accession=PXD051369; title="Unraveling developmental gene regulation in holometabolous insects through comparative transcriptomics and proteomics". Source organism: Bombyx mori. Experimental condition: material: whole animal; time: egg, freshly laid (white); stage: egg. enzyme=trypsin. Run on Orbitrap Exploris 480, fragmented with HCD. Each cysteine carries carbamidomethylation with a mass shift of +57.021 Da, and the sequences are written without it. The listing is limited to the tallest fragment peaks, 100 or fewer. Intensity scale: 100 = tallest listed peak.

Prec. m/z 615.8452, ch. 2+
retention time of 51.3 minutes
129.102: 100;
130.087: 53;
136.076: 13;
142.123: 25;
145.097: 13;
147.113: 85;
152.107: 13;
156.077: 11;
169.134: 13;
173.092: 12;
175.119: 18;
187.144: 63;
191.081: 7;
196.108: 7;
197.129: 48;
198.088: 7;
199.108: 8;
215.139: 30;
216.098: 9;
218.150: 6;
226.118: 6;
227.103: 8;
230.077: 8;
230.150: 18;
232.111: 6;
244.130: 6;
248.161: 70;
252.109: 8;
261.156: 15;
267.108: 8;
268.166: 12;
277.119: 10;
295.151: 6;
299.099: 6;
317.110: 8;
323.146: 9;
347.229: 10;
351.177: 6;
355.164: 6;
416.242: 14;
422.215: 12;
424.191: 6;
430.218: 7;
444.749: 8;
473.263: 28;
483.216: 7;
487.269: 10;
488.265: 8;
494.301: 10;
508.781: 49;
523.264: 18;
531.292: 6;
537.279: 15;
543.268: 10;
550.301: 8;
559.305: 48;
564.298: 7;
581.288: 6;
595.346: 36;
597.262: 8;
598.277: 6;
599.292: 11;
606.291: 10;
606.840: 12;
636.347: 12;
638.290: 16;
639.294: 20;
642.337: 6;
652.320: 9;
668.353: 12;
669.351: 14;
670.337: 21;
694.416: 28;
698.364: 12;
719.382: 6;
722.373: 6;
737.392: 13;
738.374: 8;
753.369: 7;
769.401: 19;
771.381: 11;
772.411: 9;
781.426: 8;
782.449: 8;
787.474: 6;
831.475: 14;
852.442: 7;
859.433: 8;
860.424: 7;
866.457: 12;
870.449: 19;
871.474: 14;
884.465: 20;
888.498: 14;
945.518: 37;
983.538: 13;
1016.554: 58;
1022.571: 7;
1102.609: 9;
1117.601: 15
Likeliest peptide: LTAGGHVTFVTK
Assignment confidence: 99%
Could also be: none found
PTMs: none | Chemical formula: C56H91N15O16 | Theoretical neutral mass: 1229.6768 Da | Mass error: -0.8 ppm | Protein match: Strictosidine synthase conserved region domain-containing protein (A0A8R2APC6) | Species: Bombyx mori | Residues whose order the peaks leave open: none
What each peak is:
ion	m/z
y1-18	129.102
y1-17	130.087
int TA-28	145.097
y1	147.113
int TA	173.092
a2	187.144
b2-18	197.129
b2	215.139
y2-18	230.150
y2	248.161
int GGH	252.109
b3-18	268.166
int AGGH	323.146
y3	347.229
int GGHV	351.177
y7^2+	416.242
y8^2+	444.749
y9^2+	473.263
y4	494.301
y10^2+	508.781
b6	537.279
y11-18^2+	550.301
y11^2+	559.305
y5	595.346
parent-18^2+	606.840
b7	636.347
y6	694.416
b8-18	719.382
b8	737.392
y7	831.475
b9-18	866.457
y8-17	871.474
b9	884.465
y8	888.498
y9	945.518
b10	983.538
y10	1016.554
y11	1117.601